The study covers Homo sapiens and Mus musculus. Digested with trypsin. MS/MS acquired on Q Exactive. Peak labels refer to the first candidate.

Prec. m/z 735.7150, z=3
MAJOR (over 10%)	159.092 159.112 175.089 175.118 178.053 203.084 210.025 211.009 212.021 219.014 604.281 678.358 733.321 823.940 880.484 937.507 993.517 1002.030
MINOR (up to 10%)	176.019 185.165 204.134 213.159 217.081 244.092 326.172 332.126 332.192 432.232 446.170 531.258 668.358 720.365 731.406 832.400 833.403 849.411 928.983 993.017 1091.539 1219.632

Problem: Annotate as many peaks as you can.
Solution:
- a2, 175.089
- y14++, 823.940
- y17++, 1002.030
- b2, 203.084
- y16++, 937.507
- y17-NH3++, 993.517
- y15++, 880.484
- b4, 446.170
- y3, 332.192
- y7, 849.411
- y17-H2O++, 993.017
- y16-NH3++, 928.983
- internal-EN, 244.092
- y9, 1091.539
- b3, 332.126
- y6, 720.365
- y10, 1219.632
- y2, 204.134

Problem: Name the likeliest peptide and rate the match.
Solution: AMENIGELKKEIEEMKQGK (confidence 0.99)

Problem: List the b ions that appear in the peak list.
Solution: b2, b3 and b4.